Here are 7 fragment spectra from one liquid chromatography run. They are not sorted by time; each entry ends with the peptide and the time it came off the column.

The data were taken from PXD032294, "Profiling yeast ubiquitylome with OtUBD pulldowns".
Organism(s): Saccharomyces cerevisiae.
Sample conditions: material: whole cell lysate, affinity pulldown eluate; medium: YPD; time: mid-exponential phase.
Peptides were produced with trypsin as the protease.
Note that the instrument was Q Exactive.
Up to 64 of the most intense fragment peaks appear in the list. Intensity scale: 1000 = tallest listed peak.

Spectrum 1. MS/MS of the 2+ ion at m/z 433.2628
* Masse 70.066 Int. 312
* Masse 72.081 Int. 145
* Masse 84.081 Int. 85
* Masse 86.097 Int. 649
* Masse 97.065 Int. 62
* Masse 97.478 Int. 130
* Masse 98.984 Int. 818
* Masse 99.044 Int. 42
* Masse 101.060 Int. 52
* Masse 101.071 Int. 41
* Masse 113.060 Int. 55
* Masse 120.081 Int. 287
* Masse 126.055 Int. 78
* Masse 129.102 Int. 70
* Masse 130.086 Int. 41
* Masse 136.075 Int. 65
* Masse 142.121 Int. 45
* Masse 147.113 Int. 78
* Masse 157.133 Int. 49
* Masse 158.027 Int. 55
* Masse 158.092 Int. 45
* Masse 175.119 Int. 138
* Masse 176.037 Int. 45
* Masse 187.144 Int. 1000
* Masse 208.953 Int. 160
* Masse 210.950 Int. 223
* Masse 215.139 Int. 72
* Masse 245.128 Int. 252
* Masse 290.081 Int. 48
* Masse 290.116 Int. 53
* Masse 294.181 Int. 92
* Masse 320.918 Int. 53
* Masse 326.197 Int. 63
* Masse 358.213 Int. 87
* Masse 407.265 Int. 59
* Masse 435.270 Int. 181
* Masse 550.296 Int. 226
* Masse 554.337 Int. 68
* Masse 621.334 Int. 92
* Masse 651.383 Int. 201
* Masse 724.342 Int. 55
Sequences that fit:
1. TIPFLFK	99%
Fragment assignments: 147.11 [y1]; 294.18 [y2]; 407.27 [y3]; 554.34 [y4]; 651.38 [y5]; 326.20 [y5++]; 215.14 [b2]; 129.10 [y1-H2O]; 130.09 [y1-NH3]; 187.14 [a2]; 245.13 [internal PF]; 358.21 [internal IPF]; 70.07 [immonium P]; 84.08 [immonium K-NH3]; 86.10 [immonium L/I]; 120.08 [immonium F]
tR = 133.5 min

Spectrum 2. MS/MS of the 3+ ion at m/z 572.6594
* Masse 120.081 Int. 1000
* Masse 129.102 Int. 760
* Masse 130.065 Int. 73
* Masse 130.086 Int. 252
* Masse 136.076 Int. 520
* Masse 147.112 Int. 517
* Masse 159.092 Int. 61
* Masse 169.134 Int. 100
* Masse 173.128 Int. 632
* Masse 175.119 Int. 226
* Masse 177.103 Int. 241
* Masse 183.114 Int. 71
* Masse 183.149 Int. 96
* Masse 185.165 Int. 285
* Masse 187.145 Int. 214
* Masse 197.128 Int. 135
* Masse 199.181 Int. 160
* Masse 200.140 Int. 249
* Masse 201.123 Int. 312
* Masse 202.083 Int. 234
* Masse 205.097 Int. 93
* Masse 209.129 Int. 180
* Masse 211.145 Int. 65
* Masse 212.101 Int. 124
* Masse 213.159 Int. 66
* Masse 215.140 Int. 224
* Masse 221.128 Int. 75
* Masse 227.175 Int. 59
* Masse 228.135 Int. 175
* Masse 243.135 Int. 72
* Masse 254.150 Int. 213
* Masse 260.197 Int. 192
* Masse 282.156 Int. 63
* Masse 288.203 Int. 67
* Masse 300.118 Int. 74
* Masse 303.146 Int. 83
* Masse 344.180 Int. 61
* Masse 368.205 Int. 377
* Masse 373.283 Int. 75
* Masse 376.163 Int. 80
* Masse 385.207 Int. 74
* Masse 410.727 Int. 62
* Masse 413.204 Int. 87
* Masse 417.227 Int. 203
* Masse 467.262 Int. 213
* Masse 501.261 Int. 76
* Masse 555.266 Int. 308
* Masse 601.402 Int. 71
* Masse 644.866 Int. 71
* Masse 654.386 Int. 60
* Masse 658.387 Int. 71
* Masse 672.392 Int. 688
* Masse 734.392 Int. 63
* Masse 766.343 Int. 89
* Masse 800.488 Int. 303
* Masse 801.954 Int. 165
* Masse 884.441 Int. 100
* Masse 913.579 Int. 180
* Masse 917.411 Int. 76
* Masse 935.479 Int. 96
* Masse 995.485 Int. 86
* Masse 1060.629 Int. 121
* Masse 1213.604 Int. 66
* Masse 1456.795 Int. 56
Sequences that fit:
1. ISNLNNFIKPSDIIK	99%
Fragment assignments: 147.11 [y1]; 260.20 [y2]; 373.28 [y3]; 187.15 [y3++]; 672.39 [y6]; 800.49 [y7]; 913.58 [y8]; 1060.63 [y9]; 644.87 [y11++]; 801.95 [y14++]; 201.12 [b2]; 1456.80 [b13]; 129.10 [y1-H2O]; 130.09 [y1-NH3]; 654.39 [y6-H2O]; 183.11 [b2-H2O]; 173.13 [a2]; 199.18 [internal II-CO]; 200.14 [internal NL-CO]; 202.08 [internal SN]; 227.18 [internal II]; 228.14 [internal NL]; 300.12 [internal PSD]; 376.16 [internal NNF]; 413.20 [internal PSDI]; 120.08 [immonium F]
tR = 123.1 min

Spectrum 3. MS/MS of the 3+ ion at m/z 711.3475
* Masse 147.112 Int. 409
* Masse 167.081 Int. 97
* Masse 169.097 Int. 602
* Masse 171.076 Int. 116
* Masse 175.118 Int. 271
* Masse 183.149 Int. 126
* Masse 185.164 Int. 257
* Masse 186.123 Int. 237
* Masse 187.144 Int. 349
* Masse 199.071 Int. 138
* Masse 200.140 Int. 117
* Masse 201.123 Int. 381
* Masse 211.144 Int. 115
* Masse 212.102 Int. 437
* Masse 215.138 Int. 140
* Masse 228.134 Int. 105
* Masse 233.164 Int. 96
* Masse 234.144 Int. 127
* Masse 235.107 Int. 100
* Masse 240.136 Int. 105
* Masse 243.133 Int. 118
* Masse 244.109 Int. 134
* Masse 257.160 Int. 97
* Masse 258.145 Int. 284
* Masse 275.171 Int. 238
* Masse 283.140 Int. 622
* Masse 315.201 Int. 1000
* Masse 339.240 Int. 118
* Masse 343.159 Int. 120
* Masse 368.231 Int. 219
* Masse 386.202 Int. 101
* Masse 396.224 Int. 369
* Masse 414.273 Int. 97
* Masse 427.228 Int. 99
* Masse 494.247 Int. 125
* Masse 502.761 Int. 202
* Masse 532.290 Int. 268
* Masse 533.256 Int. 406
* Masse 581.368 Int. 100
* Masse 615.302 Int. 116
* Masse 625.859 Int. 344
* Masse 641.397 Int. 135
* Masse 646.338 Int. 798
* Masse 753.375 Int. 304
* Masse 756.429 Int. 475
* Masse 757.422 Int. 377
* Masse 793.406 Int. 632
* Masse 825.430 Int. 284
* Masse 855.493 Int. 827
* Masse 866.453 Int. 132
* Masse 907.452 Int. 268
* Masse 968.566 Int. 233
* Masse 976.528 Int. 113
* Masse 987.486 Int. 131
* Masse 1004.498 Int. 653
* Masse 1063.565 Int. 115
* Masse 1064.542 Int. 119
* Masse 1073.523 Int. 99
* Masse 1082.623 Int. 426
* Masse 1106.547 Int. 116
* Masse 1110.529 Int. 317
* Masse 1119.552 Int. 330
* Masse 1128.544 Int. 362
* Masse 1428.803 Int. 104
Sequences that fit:
1. ESSPLKELEDPNFIEEQK	90%
Fragment assignments: 147.11 [y1]; 275.17 [y2]; 533.26 [y4]; 646.34 [y5]; 793.41 [y6]; 907.45 [y7]; 1004.50 [y8]; 502.76 [y8++]; 1119.55 [y9]; 866.45 [y14++]; 386.20 [b7++]; 1128.54 [b10]; 257.16 [y2-H2O]; 258.15 [y2-NH3]; 987.49 [y8-NH3]; 494.25 [y8-NH3++]; 199.07 [b2-H2O]; 753.38 [b7-H2O]; 1110.53 [b10-H2O]; 339.24 [internal PLK]; 581.37 [internal PLKEL]
tR = 122.4 min

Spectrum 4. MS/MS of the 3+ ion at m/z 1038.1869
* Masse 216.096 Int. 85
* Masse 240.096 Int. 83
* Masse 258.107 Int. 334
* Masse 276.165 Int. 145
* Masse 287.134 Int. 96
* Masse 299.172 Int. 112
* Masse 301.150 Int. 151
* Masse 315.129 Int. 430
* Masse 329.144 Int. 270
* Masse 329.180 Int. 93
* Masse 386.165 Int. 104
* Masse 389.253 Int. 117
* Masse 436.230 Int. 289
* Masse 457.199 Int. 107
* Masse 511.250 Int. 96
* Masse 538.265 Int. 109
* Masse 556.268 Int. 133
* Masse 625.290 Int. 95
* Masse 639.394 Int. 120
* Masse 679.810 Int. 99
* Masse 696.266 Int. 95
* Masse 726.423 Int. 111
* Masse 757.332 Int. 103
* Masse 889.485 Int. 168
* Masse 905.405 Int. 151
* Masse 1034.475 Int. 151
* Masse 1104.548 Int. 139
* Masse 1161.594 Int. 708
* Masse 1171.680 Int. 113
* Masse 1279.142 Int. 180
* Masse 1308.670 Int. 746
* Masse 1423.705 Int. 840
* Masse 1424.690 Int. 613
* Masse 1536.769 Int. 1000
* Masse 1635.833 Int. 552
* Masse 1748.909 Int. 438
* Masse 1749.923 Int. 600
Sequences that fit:
1. AAGEQVSNMFDTILVLDFGSQYSHLITR	99%
Fragment assignments: 276.17 [y2]; 389.25 [y3]; 639.39 [y5]; 726.42 [y6]; 889.49 [y7]; 1161.59 [y10]; 1308.67 [y11]; 1423.71 [y12]; 1536.77 [y13]; 1635.83 [y14]; 1748.91 [y15]; 1279.14 [y22++]; 329.14 [b4]; 457.20 [b5]; 556.27 [b6]; 538.27 [b6-H2O]; 625.29 [b7-H2O]; 301.15 [a4]; 216.10 [internal SQ]; 240.10 [internal EQ-H2O]; 258.11 [internal EQ]; 315.13 [internal GEQ]; 386.17 [internal AGEQ]; 1749.92 [y15 isotope]
tR = 167.0 min

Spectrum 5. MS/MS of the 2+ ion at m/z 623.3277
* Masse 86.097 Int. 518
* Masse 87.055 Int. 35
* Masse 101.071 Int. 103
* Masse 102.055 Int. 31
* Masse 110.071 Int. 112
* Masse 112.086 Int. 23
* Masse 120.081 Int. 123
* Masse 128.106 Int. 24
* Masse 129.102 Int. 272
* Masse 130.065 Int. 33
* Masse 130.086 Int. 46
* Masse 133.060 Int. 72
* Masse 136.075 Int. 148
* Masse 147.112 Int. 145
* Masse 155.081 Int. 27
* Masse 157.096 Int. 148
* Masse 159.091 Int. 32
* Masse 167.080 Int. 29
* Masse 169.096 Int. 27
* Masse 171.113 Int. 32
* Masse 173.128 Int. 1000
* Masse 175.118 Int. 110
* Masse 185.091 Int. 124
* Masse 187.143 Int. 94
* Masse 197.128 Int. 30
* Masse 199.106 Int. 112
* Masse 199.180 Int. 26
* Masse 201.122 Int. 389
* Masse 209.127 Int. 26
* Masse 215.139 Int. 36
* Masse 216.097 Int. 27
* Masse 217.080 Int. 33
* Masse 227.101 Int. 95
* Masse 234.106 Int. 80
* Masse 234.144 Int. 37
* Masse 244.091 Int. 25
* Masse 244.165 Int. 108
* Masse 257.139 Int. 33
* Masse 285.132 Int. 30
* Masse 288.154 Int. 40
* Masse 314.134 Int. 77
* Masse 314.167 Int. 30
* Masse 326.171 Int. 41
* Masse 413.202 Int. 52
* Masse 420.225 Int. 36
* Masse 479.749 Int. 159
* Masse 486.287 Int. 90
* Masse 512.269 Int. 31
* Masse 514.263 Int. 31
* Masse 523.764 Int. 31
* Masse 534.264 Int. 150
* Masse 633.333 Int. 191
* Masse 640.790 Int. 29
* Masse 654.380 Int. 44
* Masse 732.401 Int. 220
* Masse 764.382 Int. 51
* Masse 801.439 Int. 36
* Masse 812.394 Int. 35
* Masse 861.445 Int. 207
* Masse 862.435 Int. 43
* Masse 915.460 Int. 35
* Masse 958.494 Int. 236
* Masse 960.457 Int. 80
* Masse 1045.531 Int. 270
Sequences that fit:
1. TVSPEVVNWSK	99%
Fragment assignments: 147.11 [y1]; 234.14 [y2]; 420.23 [y3]; 534.26 [y4]; 633.33 [y5]; 732.40 [y6]; 861.45 [y7]; 958.49 [y8]; 479.75 [y8++]; 1045.53 [y9]; 201.12 [b2]; 288.15 [b3]; 129.10 [y1-H2O]; 130.09 [y1-NH3]; 514.26 [y9-H2O++]; 173.13 [a2]; 157.10 [internal SP-CO]; 167.08 [internal SP-H2O]; 185.09 [internal SP]; 199.11 [internal PE-CO]; 227.10 [internal PE]; 314.13 [internal SPE]; 326.17 [internal PEV]; 413.20 [internal VSPE]; 87.06 [immonium N]; 102.06 [immonium E]; 159.09 [immonium W]
tR = 86.5 min

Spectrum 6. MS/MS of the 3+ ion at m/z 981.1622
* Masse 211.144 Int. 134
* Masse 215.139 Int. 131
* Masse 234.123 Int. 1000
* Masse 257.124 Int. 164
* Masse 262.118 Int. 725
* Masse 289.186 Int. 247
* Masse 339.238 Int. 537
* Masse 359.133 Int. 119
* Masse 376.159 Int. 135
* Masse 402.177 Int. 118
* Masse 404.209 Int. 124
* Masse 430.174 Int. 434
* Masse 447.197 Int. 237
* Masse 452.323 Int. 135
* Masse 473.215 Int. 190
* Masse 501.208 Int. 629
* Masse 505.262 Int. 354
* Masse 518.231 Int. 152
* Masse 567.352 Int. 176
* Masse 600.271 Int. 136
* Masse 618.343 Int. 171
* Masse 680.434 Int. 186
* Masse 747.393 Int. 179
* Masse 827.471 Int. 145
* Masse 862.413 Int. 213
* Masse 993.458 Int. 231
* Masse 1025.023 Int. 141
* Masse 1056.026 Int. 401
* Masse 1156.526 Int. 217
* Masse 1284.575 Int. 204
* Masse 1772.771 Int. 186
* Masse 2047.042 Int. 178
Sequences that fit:
1. NFGGAAVTIPLKLDIM[Oxidation]QYMDELTDAAK	99%
Fragment assignments: 289.19 [y3]; 404.21 [y4]; 505.26 [y5]; 618.34 [y6]; 747.39 [y7]; 862.41 [y8]; 993.46 [y9]; 1156.53 [y10]; 1284.58 [y11]; 1056.03 [y18++]; 262.12 [b2]; 376.16 [b4]; 447.20 [b5]; 518.23 [b6]; 2047.04 [y18-CH4SO]; 359.13 [b4-NH3]; 430.17 [b5-NH3]; 501.21 [b6-NH3]; 600.27 [b7-NH3]; 234.12 [a2]; 211.14 [internal IP]; 215.14 [internal TI]; 257.12 [internal GGAA]; 339.24 [internal PLK]; 452.32 [internal IPLK]; 567.35 [internal PLKLD]; 680.43 [internal PLKLDI]
tR = 164.4 min

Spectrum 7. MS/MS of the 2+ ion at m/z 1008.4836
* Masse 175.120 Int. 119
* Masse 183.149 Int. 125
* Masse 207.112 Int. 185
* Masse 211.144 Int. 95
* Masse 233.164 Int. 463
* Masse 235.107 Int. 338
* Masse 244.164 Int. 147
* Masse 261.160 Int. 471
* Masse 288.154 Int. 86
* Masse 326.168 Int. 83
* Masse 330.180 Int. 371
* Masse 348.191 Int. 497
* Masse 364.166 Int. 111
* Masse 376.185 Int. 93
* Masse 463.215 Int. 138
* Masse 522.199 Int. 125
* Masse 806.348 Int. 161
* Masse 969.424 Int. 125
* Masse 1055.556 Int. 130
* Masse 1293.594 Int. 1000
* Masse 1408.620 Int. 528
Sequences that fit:
1. LFSFLDPLNYGNIC[Methylthio]EPK	99%
Fragment assignments: 244.16 [y2]; 522.20 [y4]; 806.35 [y7]; 969.42 [y8]; 1293.59 [y11]; 1408.62 [y12]; 261.16 [b2]; 348.19 [b3]; 330.18 [b3-H2O]; 233.16 [a2]; 183.15 [internal PL-CO]; 207.11 [internal FS-CO]; 211.14 [internal PL]; 235.11 [internal FS]; 326.17 [internal LDP]; 376.19 [internal FLD]; 463.22 [internal SFLD]
tR = 167.6 min